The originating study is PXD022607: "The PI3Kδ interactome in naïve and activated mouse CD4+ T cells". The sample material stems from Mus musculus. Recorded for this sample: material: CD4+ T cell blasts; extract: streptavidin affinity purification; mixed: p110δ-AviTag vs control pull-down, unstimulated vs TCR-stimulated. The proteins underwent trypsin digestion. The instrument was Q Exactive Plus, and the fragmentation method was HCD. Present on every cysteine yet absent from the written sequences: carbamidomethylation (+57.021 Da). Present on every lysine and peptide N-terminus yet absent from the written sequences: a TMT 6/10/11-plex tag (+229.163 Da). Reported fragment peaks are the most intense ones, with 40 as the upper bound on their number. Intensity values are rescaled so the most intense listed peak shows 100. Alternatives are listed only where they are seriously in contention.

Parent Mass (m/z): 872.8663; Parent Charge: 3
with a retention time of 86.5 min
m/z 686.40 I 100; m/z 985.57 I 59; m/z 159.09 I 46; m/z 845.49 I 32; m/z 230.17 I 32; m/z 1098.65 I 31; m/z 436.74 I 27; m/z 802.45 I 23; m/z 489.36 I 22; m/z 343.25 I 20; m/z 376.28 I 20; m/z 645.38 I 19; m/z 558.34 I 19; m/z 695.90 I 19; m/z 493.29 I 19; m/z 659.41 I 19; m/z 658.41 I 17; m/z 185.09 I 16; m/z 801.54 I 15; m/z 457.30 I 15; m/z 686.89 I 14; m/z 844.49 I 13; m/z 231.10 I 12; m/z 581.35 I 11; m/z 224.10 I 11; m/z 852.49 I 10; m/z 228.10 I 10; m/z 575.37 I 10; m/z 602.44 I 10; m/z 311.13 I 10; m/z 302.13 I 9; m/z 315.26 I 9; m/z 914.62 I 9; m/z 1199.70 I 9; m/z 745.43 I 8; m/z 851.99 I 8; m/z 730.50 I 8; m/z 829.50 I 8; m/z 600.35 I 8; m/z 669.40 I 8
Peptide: KTGLSSEQTVNVLAQILK - 99%
Modifications: only the fixed ones; Calculated mass: 2615.5830 Da; Error: -2.3 ppm; Intensity explained: 30%; Bond coverage: 11 of 17; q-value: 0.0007; Source protein: General transcription factor IIF subunit 1 (Gtf2f1, Q3THK3); Taxon: Mus musculus
Annotated peaks: y1 376.28; y2 489.36; y3 602.44; y4 730.50; y5 801.54; y6 914.62; b7^2 581.35; b8^2 645.38; b9^2 695.90; b10^2 745.43; b11^2 802.45; b12^2 851.99; b9-H2O^2 686.89; intact tag 230.17; b12^2 13C 852.49